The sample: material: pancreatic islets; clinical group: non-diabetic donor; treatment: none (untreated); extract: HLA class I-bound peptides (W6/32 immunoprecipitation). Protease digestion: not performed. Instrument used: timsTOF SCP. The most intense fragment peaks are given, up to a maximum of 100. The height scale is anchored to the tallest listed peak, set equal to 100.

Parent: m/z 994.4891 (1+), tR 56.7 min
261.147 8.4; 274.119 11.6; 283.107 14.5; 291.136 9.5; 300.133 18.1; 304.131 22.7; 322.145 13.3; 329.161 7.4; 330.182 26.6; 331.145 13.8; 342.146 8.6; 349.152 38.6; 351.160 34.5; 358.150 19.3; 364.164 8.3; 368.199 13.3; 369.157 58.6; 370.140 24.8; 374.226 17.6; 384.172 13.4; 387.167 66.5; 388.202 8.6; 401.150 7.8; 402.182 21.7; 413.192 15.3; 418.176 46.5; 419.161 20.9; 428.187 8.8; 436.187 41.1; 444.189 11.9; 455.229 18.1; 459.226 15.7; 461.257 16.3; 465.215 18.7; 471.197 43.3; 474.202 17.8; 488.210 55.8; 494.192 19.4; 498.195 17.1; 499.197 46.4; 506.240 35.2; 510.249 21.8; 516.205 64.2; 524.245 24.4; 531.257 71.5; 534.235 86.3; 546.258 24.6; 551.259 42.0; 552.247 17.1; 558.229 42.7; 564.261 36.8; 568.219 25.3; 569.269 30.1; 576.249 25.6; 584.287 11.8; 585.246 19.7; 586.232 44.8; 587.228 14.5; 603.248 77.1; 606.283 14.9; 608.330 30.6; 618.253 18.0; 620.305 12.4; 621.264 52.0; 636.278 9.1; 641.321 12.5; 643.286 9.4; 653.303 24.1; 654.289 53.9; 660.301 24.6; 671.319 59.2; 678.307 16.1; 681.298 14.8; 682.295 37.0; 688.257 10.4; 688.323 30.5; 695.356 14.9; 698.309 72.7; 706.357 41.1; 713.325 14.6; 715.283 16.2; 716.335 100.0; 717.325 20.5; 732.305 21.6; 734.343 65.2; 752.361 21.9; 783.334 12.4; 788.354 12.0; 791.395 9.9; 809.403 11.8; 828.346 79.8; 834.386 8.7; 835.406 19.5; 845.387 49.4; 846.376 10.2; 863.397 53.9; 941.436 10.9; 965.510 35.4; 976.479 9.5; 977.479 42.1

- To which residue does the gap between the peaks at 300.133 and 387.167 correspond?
  Taking the difference yields 87.034, in agreement with serine (S), residue mass 87.032.

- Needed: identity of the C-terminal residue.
  Leucine or isoleucine, written L/I.

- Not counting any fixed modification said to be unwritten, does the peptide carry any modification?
  None to report.

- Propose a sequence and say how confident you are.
  GQNSFSLEL
Estimated probability: 0.99
Other possibilities: n/a

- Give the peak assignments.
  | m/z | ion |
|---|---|
| 261.147 | y2 |
| 374.226 | y3 |
| 461.257 | y4 |
| 608.330 | y5 |
| 695.356 | y6 |
| 809.403 | y7 |
| 300.133 | b3 |
| 387.167 | b4 |
| 534.235 | b5 |
| 621.264 | b6 |
| 734.343 | b7 |
| 863.397 | b8 |
| 791.395 | y7-H2O |
| 369.157 | b4-H2O |
| 370.140 | b4-NH3 |
| 516.205 | b5-H2O |
| 603.248 | b6-H2O |
| 716.335 | b7-H2O |
| 717.325 | b7-NH3 |
| 845.387 | b8-H2O |
| 846.376 | b8-NH3 |
| 506.240 | a5 |
| 706.357 | a7 |
| 835.406 | a8 |
| 976.479 | precursor-H2O |
| 977.479 | precursor-NH3 |
| 304.131 | internal SFS-H2O |
| 322.145 | internal SFS |
| 331.145 | internal NSF-H2O |
| 349.152 | internal NSF |
| 436.187 | internal NSFS |